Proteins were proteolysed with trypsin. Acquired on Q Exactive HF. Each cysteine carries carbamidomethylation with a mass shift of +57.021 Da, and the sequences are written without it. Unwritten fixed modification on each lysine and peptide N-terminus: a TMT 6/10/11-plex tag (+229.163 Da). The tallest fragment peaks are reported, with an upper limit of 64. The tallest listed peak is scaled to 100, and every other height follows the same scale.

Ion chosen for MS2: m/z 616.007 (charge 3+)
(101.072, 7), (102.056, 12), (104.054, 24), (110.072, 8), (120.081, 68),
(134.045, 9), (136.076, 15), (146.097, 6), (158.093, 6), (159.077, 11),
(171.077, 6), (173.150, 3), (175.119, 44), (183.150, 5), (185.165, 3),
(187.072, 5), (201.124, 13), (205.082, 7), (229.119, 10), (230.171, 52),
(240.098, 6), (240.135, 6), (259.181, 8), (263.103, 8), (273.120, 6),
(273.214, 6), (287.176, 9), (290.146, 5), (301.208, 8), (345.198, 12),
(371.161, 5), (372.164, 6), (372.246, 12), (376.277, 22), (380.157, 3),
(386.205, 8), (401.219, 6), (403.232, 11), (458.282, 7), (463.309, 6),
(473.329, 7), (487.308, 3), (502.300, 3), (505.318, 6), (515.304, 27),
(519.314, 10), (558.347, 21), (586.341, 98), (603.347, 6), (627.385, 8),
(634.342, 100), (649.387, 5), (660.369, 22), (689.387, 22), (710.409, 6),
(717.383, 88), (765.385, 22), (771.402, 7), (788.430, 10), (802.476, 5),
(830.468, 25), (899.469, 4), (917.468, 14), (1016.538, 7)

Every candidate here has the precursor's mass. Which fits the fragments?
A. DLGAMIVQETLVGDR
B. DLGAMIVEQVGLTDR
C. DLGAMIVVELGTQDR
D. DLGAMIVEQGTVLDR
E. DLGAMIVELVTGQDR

D - DLGAMIVEQGTVLDR. Matched ions (b and y): 11 for A, 12 for B, 10 for C, 15 for D and 11 for E.

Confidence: secure
Ions assigned:
  586.34 b4
  717.38 b5
  230.17 intact tag
  175.12 y1
  515.30 b3
  830.47 b6
  104.05 immonium M
  660.37 y6
  689.39 a5
  558.35 a4
  917.47 y8
  201.12 int. TV
  102.06 immonium E
  345.20 b1
  403.23 y3
  159.08 int. GT
  788.43 y7
  229.12 int. VE
  386.21 y3-NH3
  771.40 y7-NH3
  1016.54 y9
  101.07 immonium Q
  458.28 b2
  158.09 y1-NH3
  603.35 y5
  273.12 y2-NH3
  290.15 y2
  802.48 a6
  502.30 y4
  487.31 a3